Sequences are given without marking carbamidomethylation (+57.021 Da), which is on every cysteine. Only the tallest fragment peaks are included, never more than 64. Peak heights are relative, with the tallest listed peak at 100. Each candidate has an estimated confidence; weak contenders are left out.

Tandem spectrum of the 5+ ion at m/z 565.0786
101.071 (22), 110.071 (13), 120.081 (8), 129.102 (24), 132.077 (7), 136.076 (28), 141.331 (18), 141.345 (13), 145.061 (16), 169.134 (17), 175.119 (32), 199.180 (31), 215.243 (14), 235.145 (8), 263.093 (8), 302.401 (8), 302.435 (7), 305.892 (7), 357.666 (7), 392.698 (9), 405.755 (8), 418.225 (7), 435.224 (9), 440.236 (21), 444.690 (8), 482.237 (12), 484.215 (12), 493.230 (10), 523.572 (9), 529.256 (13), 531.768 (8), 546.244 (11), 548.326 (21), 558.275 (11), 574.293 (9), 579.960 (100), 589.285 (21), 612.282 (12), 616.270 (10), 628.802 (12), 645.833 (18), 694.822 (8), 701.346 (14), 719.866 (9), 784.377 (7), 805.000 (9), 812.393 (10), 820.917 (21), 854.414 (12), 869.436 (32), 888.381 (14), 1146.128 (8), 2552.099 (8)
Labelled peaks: 101.07 is Imm-Q; 110.07 is Imm-H; 145.06 is b2+; 175.12 is y1+; 440.24 is y4+; 444.69 is b8++; 484.22 is b9-H2O++; 493.23 is b9++; 579.96 is y16+++; 612.28 is y6+; 719.87 is y13-NH3++; 812.39 is y15-NH3++; 820.92 is y15++; 854.41 is y8+; 869.44 is y16++; 888.38 is b8+
Top hit: SGQSEDRQPVPGQQMTLKIEGDHGAR
Estimated confidence: 90%
Also possible: -
Modifications: none
Bond coverage: 9 of 25
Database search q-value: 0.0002
From protein: Complement C3 (C3, P01024)
Protein positions: 567-592
Order taken from the database: S1-G2, Q3-Q8, G12-K18, I19-E20, G21-D22, H23-A25

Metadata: The sample was sourced from Homo sapiens. Conditions of this sample: material: synovial fluid; clinical group: knee osteoarthritis. Proteins were digested with trypsin. Instrument: Q Exactive HF-X, HCD.